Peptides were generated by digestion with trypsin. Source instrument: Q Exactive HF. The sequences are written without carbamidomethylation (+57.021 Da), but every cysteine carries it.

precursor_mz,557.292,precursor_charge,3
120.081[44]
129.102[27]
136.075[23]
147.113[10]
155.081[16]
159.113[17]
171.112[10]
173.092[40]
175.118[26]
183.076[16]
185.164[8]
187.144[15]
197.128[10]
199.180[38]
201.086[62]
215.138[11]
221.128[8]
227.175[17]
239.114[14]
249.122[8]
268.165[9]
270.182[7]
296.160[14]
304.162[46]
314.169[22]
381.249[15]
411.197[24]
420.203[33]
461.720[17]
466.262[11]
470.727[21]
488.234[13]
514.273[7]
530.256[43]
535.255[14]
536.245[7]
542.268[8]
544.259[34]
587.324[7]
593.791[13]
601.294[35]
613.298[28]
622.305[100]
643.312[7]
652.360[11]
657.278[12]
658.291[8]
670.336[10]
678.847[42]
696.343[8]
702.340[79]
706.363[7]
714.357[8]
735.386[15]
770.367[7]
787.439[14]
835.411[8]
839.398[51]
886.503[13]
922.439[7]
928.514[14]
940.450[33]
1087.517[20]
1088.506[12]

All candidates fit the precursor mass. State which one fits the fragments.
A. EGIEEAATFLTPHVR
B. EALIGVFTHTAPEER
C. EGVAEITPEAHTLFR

Answer B: EALIGVFTHTAPEER. b and y ions with a match: 1 for A, 17 for B and 1 for C.

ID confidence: 99%
Annotation: 175.118 y1, 304.162 y2, 530.256 y4, 601.294 y5, 702.340 y6, 839.398 y7, 420.203 y7++, 940.450 y8, 470.727 y8++, 1087.517 y9, 544.259 y9++, 593.791 y10++, 622.305 y11++, 678.847 y12++, 735.386 y13++, 514.273 y14+++, 201.086 b2, 314.169 b3, 411.197 y7-H2O++, 922.439 y8-H2O, 461.720 y8-H2O++, 535.255 y9-H2O++, 613.298 y11-H2O++, 670.336 y12-NH3++, 183.076 b2-H2O, 296.160 b3-H2O, 466.262 b5-H2O, 173.092 a2, 171.112 internal IG, 199.180 internal LI-CO, 221.128 internal FT-CO, 227.175 internal LI, 239.114 internal TH, 249.122 internal FT, 270.182 internal IGV, 120.081 Imm-F